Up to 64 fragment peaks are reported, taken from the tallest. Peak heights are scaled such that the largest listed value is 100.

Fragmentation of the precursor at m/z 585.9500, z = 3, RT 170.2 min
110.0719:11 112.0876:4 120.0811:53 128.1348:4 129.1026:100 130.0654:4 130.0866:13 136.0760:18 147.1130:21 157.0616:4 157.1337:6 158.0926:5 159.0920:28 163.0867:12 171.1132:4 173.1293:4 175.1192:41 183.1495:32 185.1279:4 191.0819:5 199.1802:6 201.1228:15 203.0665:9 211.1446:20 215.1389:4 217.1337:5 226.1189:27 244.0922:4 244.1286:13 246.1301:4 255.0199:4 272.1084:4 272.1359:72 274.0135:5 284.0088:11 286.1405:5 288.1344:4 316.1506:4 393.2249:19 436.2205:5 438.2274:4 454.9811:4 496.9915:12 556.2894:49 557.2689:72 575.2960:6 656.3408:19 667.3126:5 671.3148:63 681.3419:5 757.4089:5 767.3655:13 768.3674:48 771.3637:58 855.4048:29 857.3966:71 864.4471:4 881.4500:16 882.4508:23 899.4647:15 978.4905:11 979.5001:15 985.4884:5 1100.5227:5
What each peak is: y1 175.1192, y3 393.2249, y4 556.2894, y5 671.3148, y6 857.3966, y7 985.4884, y8 1100.5227, b2 272.1359, b5 557.2689, b6 656.3408, b7 771.3637, b8 899.4647, y1-NH3 158.0926, b8-H2O 881.4500, int. GI 171.1132, int. DK 244.1286, int. N[+0.9840]GI 286.1405, Imm-R-NH3 112.0876, Imm-F 120.0811, Imm-Y 136.0760, Imm-W 159.0920
Putative peptide: RN[+0.9840]GIDVDKWDYFAR [90%]
Molecular formula: C79H114N22O24; Calculated monoisotopic mass: 1754.8376 Da; Bonds covered: 9 of 13; Observed mass: 1754.828 Da; Residues the ladder does not order: R1-N2, G3-D5, F12-A13

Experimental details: Taxonomy: Homo sapiens. Recorded for this sample: strain: HEK293T; material: cells; method: Q Exactive, data-dependent MS/MS. Proteins were digested with trypsin. Tandem mass spectra were obtained by HCD.